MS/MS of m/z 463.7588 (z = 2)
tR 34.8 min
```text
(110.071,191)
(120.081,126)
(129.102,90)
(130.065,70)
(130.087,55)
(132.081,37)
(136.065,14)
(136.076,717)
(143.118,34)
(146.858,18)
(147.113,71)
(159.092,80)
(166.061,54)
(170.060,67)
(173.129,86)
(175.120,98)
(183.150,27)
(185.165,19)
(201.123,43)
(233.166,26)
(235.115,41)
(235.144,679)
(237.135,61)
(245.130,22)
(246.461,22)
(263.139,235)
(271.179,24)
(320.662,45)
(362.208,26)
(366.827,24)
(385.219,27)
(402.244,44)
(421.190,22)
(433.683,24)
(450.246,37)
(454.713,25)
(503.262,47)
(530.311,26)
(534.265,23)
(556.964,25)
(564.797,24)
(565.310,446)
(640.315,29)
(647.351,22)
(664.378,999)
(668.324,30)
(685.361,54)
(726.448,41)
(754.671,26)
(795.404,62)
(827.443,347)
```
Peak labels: 664.378 -> y5, 136.076 -> Imm-Y, 235.144 -> a2, 565.310 -> y4, 827.443 -> y6, 263.139 -> b2, 175.120 -> y1, 402.244 -> y3, 385.219 -> y3-NH3, 362.208 -> b3, 271.179 -> y2-NH3, 647.351 -> y5-NH3, 245.130 -> b2-H2O
Peptide candidates:
* VYVYNLR (confidence 98%)
Modified residues: none
Chemical formula: C44H67N11O11
Monoisotopic mass: 925.5022 Da
Precursor error: +1.0 ppm
Explained intensity: 67%
Cleavages seen: 5 of 6
Species: Mus musculus
Measured neutral mass: 925.503 Da

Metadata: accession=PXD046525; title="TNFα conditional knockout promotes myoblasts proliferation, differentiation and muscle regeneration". Source species: Mus musculus. Sample conditions: material: primary myoblasts; genotype: floxed control (Tnf flox); time: 2 days differentiation; extract: cytoplasmic protein fraction. Protein digestion was performed with trypsin. Fragmentation was carried out by HCD, with Orbitrap Exploris 480 as the instrument.